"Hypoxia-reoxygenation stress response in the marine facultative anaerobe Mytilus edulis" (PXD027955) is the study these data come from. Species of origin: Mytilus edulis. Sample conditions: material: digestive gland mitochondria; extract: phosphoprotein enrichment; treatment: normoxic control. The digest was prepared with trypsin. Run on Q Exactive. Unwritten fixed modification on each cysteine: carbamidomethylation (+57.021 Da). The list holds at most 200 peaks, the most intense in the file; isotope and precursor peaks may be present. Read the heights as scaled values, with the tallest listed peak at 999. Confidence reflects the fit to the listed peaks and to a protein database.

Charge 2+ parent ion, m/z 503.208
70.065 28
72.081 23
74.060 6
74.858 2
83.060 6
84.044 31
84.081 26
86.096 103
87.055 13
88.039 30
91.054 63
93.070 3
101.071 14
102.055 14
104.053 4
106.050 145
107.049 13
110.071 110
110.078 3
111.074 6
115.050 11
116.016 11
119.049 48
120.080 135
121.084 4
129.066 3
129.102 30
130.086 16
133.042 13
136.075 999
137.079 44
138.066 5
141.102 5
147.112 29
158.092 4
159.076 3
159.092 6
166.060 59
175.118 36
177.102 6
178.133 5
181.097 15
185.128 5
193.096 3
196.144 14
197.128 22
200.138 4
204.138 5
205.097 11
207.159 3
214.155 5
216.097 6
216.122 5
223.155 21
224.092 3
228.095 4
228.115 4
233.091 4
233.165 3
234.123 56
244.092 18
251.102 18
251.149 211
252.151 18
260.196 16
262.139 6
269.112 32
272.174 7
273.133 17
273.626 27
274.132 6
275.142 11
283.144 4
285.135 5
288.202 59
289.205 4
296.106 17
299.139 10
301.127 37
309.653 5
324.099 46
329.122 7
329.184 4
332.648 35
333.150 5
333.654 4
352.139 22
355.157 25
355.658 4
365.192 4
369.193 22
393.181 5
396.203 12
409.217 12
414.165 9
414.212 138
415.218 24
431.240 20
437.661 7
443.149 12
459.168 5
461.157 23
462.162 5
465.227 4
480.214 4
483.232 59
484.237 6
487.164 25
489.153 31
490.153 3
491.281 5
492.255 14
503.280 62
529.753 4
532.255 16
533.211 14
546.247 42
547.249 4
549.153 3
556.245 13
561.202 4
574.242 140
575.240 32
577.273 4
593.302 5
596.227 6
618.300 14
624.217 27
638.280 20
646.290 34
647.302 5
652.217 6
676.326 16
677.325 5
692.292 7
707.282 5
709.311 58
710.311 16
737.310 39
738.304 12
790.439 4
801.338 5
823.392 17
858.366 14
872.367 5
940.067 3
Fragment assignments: imm(L/I) = 86.096, y1-H2O = 88.039, y1 = 106.050, imm(H) = 110.071, imm(H) isotope = 111.074, imm(C(cam)) = 133.042, imm(Y) = 136.075, imm(Y) isotope = 137.079, a2 = 223.155, y2-H2O = 251.102, b2 = 251.149, b2 isotope = 252.151, y2 = 269.112, int HY-CO = 273.133, int YC-CO = 296.106, int HY = 301.127, int YC = 324.099, b3-H2O = 396.203, y3-H2O = 414.165, b3 = 414.212, b3 isotope = 415.218, y6-H2O++ = 437.661, int HYC = 461.157, int HYC isotope = 462.162, int YCY = 487.164, a4 = 546.247, a4 isotope = 547.249, b4 = 574.242, int HYCY = 624.217, a5 = 709.311, a5 isotope = 710.311, b5 = 737.310
Suggested sequence: IHYCYYS (confident, 98%)
Modifications: only the fixed ones | Theoretical neutral mass: 1004.4062 Da | Share of listed intensity explained: 59% | Cleavages seen: 5 of 6 | Residues whose order the peaks leave open: I1-H2